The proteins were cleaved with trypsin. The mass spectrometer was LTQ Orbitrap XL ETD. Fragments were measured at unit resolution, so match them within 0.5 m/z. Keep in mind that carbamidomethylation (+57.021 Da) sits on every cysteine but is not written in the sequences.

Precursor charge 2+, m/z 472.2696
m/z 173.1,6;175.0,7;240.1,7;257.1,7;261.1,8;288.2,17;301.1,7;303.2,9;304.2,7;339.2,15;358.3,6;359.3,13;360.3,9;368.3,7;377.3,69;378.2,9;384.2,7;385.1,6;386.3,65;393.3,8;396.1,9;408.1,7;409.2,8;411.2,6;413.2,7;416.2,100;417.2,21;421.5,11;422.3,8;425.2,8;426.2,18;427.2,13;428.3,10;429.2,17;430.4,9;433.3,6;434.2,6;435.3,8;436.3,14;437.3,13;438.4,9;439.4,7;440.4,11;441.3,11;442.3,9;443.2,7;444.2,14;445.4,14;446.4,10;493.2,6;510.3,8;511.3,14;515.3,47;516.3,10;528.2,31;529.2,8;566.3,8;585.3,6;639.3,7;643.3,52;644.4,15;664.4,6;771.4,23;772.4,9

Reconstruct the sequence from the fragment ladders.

A neutral mass of 942.525 Da follows from the precursor at m/z 472.2696 with charge 2+.

The y-ion series, read from the C-terminus, with a start of 19.018 (water plus a proton):
y1 175.0: +156.0 = R
y2 288.2: +113.2 = L/I
y3 359.3: +71.1 = A
y4 416.2: +56.9 = G
y5 515.3: +99.1 = V
y6 643.3: +128.0 = K/Q
y7 771.4: +128.1 = K/Q
Difference between MH+ and the last y ion: 172.1 = a gap that fits A + T, or D + G (order open)

b ladder, read from the N-terminal end, beginning with a proton (1.007):
b2 173.1: +172.1 = a gap that fits A + T, or D + G (order open)
b3 301.1: +128.0 = K/Q
b4 429.2: +128.1 = K/Q
b5 528.2: +99.0 = V
b6 585.3: +57.1 = G
How far from the last b ion to MH+ minus water? 340.2 = residues not identified by this step

From these steps alone: [gap 172.1](K/Q)(K/Q)VGALR. Read L as L or I.

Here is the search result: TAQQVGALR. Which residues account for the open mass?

172.1 = TA (calculated 172.085)
Total: 942.525 Da calculated, 942.525 Da from the precursor.

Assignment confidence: 99%
Peak assignments: 416.2: y4 | 386.3: y7^2 | 643.3: y6 | 515.3: y5 | 528.2: b5 | 771.4: y7 | 417.2: y4 iso1 | 429.2: b4 | 288.2: y2 | 644.4: y6 iso1 | 511.3: b5-17 | 359.3: y3 | 516.3: y5 iso1 | 772.4: y7 iso1 | 510.3: b5-18 | 529.2: b5 iso1 | 301.1: b3 | 639.3: b7-17 | 175.0: y1 | 411.2: b4-18 | 173.1: b2 | 585.3: b6